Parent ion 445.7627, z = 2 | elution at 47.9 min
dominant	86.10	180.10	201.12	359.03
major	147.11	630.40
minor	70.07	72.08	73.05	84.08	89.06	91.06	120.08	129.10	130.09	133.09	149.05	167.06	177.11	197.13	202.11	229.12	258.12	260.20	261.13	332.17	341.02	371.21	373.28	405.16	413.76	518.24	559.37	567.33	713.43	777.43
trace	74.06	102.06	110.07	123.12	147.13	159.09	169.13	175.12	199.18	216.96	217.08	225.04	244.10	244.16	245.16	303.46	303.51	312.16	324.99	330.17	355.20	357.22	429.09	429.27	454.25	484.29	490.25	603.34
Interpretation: LM[Oxidation]AWLIK
Confidence in the match: confident, 99%
Modified residues: oxidation on M2; Molecular formula: C43H71N9O9S; Theoretical neutral mass: 889.5095 Da; Error: +1.5 ppm; Explained intensity: 44%; Cleavages seen: 6 of 6; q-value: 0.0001; Protein match: GTPase-GDP dissociation stimulator vimar (vimar, A1Z6S7); Stretches of unproven order: none
Fragment assignments: 84.08 = immonium K-NH3 | 86.10 = immonium L/I | 129.10 = y1-H2O | 130.09 = y1-NH3 | 147.11 = y1 | 159.09 = immonium W | 197.13 = b2-CH4SO | 260.20 = y2 | 261.13 = b2 | 332.17 = b3 | 371.21 = internal AWL | 373.28 = y3 | 405.16 = internal M[Oxidation]AW | 413.76 = precursor-CH4SO^2+ | 454.25 = b4-CH4SO | 484.29 = internal AWLI | 490.25 = a4 | 518.24 = b4 | 559.37 = y4 | 567.33 = b5-CH4SO | 630.40 = y5 | 713.43 = y6-CH4SO | 777.43 = y6

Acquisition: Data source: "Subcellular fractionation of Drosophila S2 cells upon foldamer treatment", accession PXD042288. Taxonomy: Drosophila melanogaster. Sample conditions: material: cultured cells; medium: Schneider's Drosophila medium; time: 48 h. Proteins were proteolysed with trypsin. Setup: Q Exactive HF, HCD.